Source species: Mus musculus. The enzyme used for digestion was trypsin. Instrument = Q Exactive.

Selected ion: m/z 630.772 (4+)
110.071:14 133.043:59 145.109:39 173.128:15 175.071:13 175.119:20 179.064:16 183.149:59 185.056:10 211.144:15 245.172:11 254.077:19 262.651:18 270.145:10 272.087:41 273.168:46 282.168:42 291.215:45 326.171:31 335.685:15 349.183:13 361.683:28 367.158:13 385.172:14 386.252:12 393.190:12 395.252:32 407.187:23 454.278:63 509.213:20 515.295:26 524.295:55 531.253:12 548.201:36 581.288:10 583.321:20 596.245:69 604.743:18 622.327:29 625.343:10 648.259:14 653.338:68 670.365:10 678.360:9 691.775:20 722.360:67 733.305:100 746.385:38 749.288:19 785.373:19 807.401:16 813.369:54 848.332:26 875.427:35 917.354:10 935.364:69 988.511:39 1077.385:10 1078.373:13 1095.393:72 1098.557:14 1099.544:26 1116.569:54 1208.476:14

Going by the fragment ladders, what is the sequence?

At charge 4+, a precursor m/z of 630.772 gives a neutral mass of 2519.059 Da.

y ladder as read from the C-terminus, with water plus a proton (19.018) as the base:
y1 175.119: +156.101 = R
y3 349.183: +174.064 = possibly S + S
y4 509.213: +160.030 = C(+57.02)
y5 596.245: +87.032 = S
y6 733.305: +137.060 = H
y7 848.332: +115.027 = D
y8 935.364: +87.032 = S
y9 1095.393: +160.029 = C(+57.02)
y10 1208.476: +113.083 = L/I
Gap from the last y ion to MH+: 1311.59 = residues left unassigned

b series read N-terminus first; origin at a proton (1.007):
b1 282.168: +281.161 = H with the terminal +144.10
b2 395.252: +113.084 = L/I
b3 524.295: +129.043 = E
b4 653.338: +129.043 = E
b5 813.369: +160.031 = C(+57.02)

The complement of y 1208.476 lies 499.23 from b 813.369: residues left unassigned

The steps fix [+144.1021]-HLEEC[+57.0215]<gap 499.23>LC[+57.0215]SDHSC[+57.0215]<gap 174.064>R, where a mass stands for residues that they leave open. Any L could be I.

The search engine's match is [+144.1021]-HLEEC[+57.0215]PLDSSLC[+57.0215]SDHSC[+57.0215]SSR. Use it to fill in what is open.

- PLDSS: calculated 499.228, observed 499.23
- SS: calculated 174.064, observed 174.064
Peptide mass: 2519.060 Da (calculated).

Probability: 0.99
Peak assignments: 175.12 (y1 +R), 349.18 (y3 +SS), 509.21 (y4 +C[+57.0215]), 596.25 (y5 +S), 733.31 (y6 +H), 367.16 (y6^2), 848.33 (y7 +D), 935.36 (y8 +S), 1095.39 (y9 +C[+57.0215]), 548.20 (y9^2), 1208.48 (y10 +L), 604.74 (y10^2), 648.26 (y11^2 +S), 691.78 (y12^2 +S), 749.29 (y13^2 +D), 282.17 (b1 +[+144.1021]-H), 395.25 (b2 +L), 524.30 (b3 +E), 262.65 (b3^2), 653.34 (b4 +E), 813.37 (b5 +C[+57.0215]), 407.19 (b5^2), 917.35 (y8-18), 1077.39 (y9-18), 1078.37 (y9-17), 625.34 (a4), 785.37 (a5), 175.07 (int(SS)), 183.15 (int(PL-28)), 211.14 (int(PL)), 326.17 (int(PLD)), 110.07 (imm H), 133.04 (imm C(cam)), 145.11 (tag ion)